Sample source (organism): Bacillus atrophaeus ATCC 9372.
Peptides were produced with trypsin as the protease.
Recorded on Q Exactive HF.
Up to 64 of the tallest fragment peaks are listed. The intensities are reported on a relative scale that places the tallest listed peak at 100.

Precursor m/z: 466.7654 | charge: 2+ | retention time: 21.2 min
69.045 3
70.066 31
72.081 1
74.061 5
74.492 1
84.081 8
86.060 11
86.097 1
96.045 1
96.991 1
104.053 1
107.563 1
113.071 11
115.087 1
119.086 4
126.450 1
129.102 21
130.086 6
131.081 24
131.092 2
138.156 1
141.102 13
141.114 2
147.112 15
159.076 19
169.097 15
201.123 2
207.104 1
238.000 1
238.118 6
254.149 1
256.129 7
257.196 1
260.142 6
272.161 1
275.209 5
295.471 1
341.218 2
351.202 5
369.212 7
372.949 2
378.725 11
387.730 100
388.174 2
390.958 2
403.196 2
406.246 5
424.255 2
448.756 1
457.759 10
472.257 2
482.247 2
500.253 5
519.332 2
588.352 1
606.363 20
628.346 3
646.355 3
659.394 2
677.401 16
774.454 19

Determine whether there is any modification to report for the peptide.
No, there is none to report.

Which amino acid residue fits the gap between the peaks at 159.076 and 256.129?
The gap amounts to 97.053; the matching residue is proline (P) at residue mass 97.053.

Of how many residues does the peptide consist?
9 residues in total.

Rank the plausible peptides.
1. GTPASIMKK | 0.99

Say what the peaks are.
147.112 -> y1, 275.209 -> y2, 406.246 -> y3, 519.332 -> y4, 606.363 -> y5, 677.401 -> y6, 774.454 -> y7, 387.730 -> y7^2, 159.076 -> b2, 256.129 -> b3, 129.102 -> y1-H2O, 130.086 -> y1-NH3, 257.196 -> y2-H2O, 588.352 -> y5-H2O, 659.394 -> y6-H2O, 378.725 -> y7-H2O^2, 238.118 -> b3-H2O, 131.081 -> a2, 457.759 -> prec-H2O^2, 141.102 -> int(PA-CO), 169.097 -> int(PA), 201.123 -> int(SI), 254.149 -> int(ASI-H2O), 260.142 -> int(MK), 272.161 -> int(ASI), 369.212 -> int(PASI), 500.253 -> int(PASIM), 628.346 -> int(PASIMK), 70.066 -> P immonium, 74.061 -> T immonium, 84.081 -> K-NH3 immonium, 86.097 -> L/I immonium, 104.053 -> M immonium

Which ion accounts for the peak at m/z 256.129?
The signal at m/z 256.129 is annotated b3: the first 3 residues (GTP), charge 1+.

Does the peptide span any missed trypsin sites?
Yes, 1: after K8.

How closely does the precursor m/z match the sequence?
That is an error of +0.2 ppm, since the calculated m/z is 466.7653.